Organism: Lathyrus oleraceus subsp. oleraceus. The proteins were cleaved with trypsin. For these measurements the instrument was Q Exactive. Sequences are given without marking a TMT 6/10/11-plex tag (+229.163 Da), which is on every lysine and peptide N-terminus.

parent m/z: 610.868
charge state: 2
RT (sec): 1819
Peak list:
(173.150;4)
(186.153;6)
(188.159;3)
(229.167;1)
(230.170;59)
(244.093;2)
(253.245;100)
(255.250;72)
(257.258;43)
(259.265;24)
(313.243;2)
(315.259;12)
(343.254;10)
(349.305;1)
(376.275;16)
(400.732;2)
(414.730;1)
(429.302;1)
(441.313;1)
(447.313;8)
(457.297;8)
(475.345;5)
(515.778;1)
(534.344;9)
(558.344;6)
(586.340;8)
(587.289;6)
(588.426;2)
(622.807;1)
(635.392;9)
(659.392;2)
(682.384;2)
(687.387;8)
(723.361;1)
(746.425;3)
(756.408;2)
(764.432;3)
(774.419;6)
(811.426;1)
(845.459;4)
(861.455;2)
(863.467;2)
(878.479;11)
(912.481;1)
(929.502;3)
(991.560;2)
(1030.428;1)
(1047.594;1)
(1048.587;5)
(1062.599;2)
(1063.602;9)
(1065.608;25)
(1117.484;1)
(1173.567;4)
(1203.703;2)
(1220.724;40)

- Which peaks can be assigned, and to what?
  376.275  y_1
447.313  y_2
534.344  y_3
635.392  y_4
764.432  y_5
878.479  y_6
343.254  b_1
457.297  b_2
586.340  b_3
687.387  b_4
774.419  b_5
845.459  b_6
746.425  y_5-H2O
861.455  y_6-NH3
756.408  b_5-H2O
315.259  a_1
429.302  a_2
558.344  a_3
659.392  a_4
1220.724  parent
230.170  tag ion

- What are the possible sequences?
  1. INETSAK (0.99)

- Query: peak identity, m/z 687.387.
  m/z: 687.387 | Ion: b_4 | Description: the first 4 residues (INET), charge 1+

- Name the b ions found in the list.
  b1, b2, b3, b4, b5 and b6.